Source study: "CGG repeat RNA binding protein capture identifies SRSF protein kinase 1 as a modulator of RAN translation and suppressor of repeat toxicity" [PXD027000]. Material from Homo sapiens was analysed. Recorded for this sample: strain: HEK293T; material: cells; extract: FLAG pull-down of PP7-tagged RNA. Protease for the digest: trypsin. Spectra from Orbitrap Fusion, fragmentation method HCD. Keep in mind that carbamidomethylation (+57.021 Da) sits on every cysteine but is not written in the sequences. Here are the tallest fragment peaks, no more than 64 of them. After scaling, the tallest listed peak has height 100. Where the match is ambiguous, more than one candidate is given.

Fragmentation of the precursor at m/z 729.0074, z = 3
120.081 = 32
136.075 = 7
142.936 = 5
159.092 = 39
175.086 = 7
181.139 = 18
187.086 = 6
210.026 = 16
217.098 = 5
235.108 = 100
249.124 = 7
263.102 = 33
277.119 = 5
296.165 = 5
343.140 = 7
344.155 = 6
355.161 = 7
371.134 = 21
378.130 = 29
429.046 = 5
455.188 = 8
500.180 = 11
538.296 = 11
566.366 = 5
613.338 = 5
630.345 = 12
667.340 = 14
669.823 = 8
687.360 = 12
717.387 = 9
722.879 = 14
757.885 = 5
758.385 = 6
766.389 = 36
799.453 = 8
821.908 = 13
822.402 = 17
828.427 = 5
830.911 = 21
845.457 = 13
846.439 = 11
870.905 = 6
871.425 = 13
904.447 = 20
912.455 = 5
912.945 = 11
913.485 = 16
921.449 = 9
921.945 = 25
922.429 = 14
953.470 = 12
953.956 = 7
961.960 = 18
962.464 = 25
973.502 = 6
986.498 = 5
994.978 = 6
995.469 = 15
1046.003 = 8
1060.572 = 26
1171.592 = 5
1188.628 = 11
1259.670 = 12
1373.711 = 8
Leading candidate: DFDFESANAQFNK[+4.0251]EEIDR[+6.0201] 99%
Calculated monoisotopic mass: 2184.0005 Da
Intensity explained: 61%
Bond coverage: 15 of 17
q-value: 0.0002
From protein: Protein LSM14 homolog A (LSM14A, Q8ND56)
Position in protein: 295-312
Neutral mass: 2184.000 Da
Residues the ladder does not order: D1-F2, E15-I16
What each peak is: y(1) (181.14); y(2) (296.17); y(4) (538.30); y(5) (667.34); y(6) (799.45); y(7) (913.49); y(8) (1060.57); y(9) (1188.63); y(10) (1259.67); y(10)++ (630.35); y(11) (1373.71); y(11)++ (687.36); y(12)++ (722.88); y(13)++ (766.39); y(14)++ (830.91); y(15)++ (904.45); y(16)++ (961.96); b(2) (263.10); b(3) (378.13); y(9)-NH3 (1171.59); y(13)-NH3++ (757.89); y(14)-H2O++ (821.91); y(14)-NH3++ (822.40); a(2) (235.11); FE-CO internal (249.12); FE internal (277.12); SANA internal (344.16); imm(F) (120.08); y(13)-NH3++ iso1 (758.39); y(16)++ iso1 (962.46)